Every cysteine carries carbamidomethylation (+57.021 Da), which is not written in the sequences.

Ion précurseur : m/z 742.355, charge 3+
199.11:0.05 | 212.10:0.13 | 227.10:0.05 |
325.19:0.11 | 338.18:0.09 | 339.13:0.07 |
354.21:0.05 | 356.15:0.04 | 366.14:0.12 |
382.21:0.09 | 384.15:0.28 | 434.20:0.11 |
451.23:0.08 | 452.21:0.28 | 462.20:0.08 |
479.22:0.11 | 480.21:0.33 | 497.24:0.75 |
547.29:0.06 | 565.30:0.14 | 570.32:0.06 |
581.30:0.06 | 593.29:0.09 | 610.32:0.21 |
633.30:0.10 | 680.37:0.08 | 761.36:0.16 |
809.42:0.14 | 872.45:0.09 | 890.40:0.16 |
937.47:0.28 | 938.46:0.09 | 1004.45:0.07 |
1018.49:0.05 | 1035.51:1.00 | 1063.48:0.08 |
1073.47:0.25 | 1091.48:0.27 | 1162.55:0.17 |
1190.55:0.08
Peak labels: {"y2": 338.18, "y4": 581.30, "y5": 680.37, "y6": 809.42, "y7": 938.46, "y8": 1035.51, "b5": 633.30, "b6": 761.36, "b7": 890.40, "b8": 1004.45, "b9": 1091.48, "b10": 1190.55, "y8-NH3": 1018.49, "b9-H2O": 1073.47, "a9": 1063.48, "a10": 1162.55, "int. PEE": 356.15}
Match: RPTDYQENSVPEEVKDRY
Confidence: 0.99
Monoisotopic mass: 2224.0396 Da
Intensity explained: 44%
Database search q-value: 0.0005
Protein match: Sodium/potassium-transporting ATPase subunit beta-1 (nkb-1, Q93235)
Residues: 202-219
Organism: Caenorhabditis elegans
Neutral mass: 2224.043 Da
Residues whose order the peaks leave open: R1-Y5, K15-D16, R17-Y18

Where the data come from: This sample is of Caenorhabditis elegans origin. The sample: strain: syp-4::ha(ie29); gfp::cosa-1(meIs8); genotype: HA-tagged SYP-4, GFP-tagged COSA-1; material: meiotic nuclei from germline; time: young adult (48 hours after L1); medium: peptone-enriched nematode growth medium with E. coli OP50; treatment: bait: anti-HA antibody (SYP-4::HA); extract: anti-HA immunoprecipitation, in-gel digestion. The proteins had been digested by chymotrypsin.